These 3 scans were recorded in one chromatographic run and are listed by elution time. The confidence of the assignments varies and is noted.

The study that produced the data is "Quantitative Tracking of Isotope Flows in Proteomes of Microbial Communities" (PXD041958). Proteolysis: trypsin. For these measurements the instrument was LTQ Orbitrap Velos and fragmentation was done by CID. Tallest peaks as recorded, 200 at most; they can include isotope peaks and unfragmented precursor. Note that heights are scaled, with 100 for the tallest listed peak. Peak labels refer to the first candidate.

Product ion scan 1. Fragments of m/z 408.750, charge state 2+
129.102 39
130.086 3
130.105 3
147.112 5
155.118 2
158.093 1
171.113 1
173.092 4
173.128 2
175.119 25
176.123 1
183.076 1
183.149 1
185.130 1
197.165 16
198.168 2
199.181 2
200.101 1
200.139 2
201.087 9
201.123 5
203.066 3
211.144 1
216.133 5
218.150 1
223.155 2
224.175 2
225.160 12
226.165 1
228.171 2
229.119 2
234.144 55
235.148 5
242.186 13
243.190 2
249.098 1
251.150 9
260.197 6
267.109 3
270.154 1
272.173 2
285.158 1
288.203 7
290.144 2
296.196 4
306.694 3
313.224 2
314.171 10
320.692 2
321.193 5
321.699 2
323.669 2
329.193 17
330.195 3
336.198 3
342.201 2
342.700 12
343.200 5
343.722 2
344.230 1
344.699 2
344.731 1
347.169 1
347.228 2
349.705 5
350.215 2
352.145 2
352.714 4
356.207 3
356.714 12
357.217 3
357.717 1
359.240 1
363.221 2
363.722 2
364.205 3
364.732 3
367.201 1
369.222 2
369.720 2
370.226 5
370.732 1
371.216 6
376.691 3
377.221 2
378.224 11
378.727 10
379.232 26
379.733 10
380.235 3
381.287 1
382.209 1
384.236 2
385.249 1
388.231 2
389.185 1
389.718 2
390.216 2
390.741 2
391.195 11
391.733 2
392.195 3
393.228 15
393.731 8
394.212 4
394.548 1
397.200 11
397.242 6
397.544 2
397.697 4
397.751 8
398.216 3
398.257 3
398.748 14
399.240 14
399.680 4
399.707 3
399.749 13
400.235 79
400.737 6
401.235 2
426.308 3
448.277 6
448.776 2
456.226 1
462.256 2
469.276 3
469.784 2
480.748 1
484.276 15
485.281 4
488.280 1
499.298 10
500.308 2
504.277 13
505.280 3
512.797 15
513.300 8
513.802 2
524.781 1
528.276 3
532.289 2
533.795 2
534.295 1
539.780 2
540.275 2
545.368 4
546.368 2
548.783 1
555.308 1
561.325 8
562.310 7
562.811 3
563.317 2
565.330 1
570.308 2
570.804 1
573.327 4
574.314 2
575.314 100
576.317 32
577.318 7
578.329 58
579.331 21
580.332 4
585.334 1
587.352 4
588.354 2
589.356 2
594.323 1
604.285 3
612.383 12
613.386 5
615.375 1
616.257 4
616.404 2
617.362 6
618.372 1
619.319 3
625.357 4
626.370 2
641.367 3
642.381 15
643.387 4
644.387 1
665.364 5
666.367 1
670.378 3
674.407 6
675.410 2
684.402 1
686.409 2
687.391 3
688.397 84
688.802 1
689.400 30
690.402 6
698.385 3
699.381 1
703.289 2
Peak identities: 175.119: y1 +R; 288.203: y2 +L; 504.277: y4 +ES; 575.314: y5 +A; 688.397: y6 +I; 344.699: y6^2; 242.186: b2 +KI; 313.224: b3 +A; 642.381: b6 +ESL; 158.093: y1-NH3; 224.175: b2-H2O; 225.160: b2-NH3; 296.196: b3-NH3; 625.357: b6-NH3; 400.235: precursor-NH3^2; 314.171: int(IAE); 176.123: y1+i; 226.165: b2-NH3+i; 243.190: b2+i; 400.737: precursor-NH3^2+i; 401.235: precursor-NH3^2+2i; 505.280: y4+i; 576.317: y5+i; 577.318: y5+2i; 643.387: b6+i; 644.387: b6+2i; 689.400: y6+i; 690.402: y6+2i
Putative IDs:
- KIAESLR, probability 0.40
- KIALTDR, probability 0.20
The evidence is split between these peptides.
Neutral mass: 815.485 Da

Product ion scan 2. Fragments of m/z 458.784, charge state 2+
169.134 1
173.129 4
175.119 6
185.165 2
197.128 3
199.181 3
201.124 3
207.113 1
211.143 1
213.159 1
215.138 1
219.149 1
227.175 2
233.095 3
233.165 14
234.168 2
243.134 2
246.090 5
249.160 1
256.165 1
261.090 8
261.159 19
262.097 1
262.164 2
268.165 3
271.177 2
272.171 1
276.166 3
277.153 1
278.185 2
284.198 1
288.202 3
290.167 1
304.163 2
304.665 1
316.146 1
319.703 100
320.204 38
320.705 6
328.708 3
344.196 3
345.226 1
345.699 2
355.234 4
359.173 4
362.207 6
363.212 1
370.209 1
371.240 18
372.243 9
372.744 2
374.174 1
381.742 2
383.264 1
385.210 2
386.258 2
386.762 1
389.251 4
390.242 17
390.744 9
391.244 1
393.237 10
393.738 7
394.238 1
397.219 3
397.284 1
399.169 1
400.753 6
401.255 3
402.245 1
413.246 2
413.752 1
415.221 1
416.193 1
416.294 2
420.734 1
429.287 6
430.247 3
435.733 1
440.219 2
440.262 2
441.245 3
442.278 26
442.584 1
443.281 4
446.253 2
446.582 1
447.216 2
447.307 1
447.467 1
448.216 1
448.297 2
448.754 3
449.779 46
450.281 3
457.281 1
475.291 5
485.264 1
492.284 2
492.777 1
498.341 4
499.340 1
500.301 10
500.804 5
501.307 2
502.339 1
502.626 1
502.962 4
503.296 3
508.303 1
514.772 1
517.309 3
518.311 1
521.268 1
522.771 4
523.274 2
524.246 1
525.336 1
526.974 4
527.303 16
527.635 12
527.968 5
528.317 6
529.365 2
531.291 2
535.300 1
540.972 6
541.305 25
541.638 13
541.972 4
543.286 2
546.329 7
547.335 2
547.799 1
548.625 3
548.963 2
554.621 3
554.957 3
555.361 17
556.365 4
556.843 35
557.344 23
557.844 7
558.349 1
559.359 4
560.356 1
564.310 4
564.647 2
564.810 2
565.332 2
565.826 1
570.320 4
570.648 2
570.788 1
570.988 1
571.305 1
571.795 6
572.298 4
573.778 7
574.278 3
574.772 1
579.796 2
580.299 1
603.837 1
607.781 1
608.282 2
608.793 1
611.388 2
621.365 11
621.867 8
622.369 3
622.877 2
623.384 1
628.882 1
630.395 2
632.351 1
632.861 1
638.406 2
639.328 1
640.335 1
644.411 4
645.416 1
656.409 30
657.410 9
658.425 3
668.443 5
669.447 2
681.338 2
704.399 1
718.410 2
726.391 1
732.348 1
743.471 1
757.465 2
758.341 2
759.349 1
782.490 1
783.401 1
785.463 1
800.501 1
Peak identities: 175.119: y1 +R; 371.240: y3 +PV; 442.278: y4 +A; 555.361: y5 +L; 278.185: y5^2; 656.409: y6 +T; 328.708: y6^2; 402.245: y7^2 +F; 261.159: b2 +LF; 362.207: b3 +T; 475.291: b4 +L; 546.329: b5 +A; 319.703: y6-H2O^2; 785.463: y7-H2O; 393.237: y7-H2O^2; 344.196: b3-H2O; 528.317: b5-H2O; 233.165: a2; 449.779: precursor-H2O^2; 169.134: int(PV-CO); 197.128: int(PV); 215.138: int(TL); 268.165: int(APV); 234.168: a2+i; 262.164: b2+i; 320.204: y6-H2O^2+i; 320.705: y6-H2O^2+2i; 363.212: b3+i; 372.243: y3+i; 393.738: y7-H2O^2+i; 394.238: y7-H2O^2+2i; 443.281: y4+i; 450.281: precursor-H2O^2+i; 547.335: b5+i; 556.365: y5+i; 657.410: y6+i
Putative IDs:
- LFTLAPVR, probability 0.50
Neutral mass: 915.553 Da

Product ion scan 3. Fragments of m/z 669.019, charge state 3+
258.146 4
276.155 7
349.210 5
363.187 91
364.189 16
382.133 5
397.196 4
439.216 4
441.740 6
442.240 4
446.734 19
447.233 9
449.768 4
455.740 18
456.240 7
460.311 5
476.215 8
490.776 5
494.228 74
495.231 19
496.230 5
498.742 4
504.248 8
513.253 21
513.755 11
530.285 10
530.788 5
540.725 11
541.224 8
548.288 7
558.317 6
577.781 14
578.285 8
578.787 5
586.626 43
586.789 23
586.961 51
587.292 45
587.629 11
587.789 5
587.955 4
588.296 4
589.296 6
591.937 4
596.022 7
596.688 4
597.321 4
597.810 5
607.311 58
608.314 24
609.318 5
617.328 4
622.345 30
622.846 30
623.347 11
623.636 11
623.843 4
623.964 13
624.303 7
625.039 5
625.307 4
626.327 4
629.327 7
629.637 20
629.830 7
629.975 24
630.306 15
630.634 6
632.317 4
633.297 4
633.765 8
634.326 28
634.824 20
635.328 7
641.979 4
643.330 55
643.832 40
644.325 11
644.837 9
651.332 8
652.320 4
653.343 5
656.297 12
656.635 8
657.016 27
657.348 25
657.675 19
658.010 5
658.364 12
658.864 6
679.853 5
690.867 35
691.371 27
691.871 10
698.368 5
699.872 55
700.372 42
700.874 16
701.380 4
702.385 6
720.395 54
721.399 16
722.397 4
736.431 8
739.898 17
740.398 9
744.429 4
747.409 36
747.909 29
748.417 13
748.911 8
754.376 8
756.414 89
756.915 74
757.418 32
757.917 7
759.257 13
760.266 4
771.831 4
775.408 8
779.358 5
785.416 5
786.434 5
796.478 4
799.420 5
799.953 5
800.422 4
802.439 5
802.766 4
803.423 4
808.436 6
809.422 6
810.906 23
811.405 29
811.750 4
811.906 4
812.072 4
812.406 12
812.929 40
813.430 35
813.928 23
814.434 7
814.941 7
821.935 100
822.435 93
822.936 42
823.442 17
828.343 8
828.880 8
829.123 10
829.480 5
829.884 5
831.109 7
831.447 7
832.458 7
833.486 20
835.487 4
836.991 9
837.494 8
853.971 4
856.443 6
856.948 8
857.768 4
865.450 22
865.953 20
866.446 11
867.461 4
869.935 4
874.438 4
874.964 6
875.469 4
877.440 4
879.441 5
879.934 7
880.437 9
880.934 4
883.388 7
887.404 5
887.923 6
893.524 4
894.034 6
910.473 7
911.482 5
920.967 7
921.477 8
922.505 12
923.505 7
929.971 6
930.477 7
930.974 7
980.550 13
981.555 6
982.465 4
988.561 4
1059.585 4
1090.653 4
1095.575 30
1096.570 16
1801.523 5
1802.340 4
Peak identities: nothing assigned
Putative IDs: none found
Neutral mass: 2004.035 Da